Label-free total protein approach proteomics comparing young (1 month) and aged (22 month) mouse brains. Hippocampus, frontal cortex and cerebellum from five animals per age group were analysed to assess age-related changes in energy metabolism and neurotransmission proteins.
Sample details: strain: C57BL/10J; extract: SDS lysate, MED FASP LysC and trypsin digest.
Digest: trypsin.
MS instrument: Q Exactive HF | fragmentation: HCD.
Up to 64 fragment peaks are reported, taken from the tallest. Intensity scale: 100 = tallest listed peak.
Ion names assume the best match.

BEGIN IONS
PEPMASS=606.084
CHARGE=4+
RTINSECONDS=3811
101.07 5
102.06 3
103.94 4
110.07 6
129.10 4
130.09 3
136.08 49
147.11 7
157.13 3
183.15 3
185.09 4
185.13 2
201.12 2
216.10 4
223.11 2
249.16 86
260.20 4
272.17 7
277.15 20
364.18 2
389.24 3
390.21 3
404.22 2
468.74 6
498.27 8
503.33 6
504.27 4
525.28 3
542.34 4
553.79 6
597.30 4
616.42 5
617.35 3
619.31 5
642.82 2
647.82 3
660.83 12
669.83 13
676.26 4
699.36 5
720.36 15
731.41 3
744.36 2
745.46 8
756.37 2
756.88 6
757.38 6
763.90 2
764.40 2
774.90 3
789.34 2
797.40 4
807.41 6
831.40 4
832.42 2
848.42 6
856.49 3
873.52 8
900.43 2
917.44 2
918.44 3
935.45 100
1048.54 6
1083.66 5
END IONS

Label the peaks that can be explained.
147.11 (y(1)) | 503.33 (y(4)) | 616.42 (y(5)) | 745.46 (y(6)) | 249.16 (y(6) 3+) | 873.52 (y(7)) | 1083.66 (y(9)) | 542.34 (y(9) 2+) | 185.13 (b(2)) | 404.22 (b(8) 2+) | 468.74 (b(9) 2+) | 525.28 (b(10) 2+) | 553.79 (b(11) 2+) | 619.31 (b(12) 2+) | 669.83 (b(13) 2+) | 774.90 (b(15) 2+) | 129.10 (y(1)-H2O) | 130.09 (y(1)-NH3) | 856.49 (y(7)-NH3) | 660.83 (b(13)-H2O 2+) | 157.13 (a(2)) | 101.07 (imm. Q) | 102.06 (imm. E) | 110.07 (imm. H)

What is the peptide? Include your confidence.
- IAQGRSGHELGMTPLQELSLRK	0.99
Likely co-fragmented peptide: YISQCIDEIK (2+), giving 260.20 (y(2)) | 277.15 (b(2)) | 389.24 (y(3)) | 504.27 (y(4)) | 617.35 (y(5)) | 720.36 (y(6)) | 848.42 (y(7)) | 935.45 (y(8)) | 1048.54 (y(9))